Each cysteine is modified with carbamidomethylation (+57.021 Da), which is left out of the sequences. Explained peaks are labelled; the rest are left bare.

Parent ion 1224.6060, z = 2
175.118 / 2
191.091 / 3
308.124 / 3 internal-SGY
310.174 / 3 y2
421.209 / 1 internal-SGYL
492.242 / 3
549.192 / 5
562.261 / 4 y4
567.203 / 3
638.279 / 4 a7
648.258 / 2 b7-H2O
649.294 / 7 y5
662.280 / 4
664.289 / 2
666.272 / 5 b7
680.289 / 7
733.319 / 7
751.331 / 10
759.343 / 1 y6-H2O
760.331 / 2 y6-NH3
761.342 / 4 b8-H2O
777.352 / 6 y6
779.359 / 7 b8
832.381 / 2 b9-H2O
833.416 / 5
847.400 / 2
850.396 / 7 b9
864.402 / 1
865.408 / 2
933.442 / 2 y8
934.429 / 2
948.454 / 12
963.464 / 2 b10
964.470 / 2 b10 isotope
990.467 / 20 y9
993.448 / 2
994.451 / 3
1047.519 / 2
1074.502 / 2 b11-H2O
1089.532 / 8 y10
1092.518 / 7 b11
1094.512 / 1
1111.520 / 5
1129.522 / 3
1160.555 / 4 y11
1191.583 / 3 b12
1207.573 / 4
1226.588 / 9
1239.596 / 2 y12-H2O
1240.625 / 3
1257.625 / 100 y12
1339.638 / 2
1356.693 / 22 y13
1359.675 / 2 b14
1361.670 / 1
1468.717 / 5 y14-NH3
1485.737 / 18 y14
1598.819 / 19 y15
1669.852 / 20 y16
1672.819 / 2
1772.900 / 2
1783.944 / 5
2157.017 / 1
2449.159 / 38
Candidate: VSGDSGYLALEVPAVGGVQSHDYK (almost certain, 99%)
Modifications: none | Chemical formula: C108H166N28O37 | Theoretical neutral mass: 2447.1969 Da | Bond coverage: 14 of 23 | Protein: Secreted protein (SRIMR7_40320, A0ABY3ZE78) | Location: 108-131 | Order not fixed by the main ion series: V1-Y7, G17-V18, H21-D22, Y23-K24

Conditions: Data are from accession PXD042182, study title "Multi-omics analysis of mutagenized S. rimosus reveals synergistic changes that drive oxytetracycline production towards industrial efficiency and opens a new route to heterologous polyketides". Sample organism: Streptomyces rimosus subsp. rimosus. Conditions of this sample: material: cells. Protease: trypsin. Data acquired on Q Exactive HF. Fragment peaks have been charge-reduced to 1+ wherever their charge could be determined.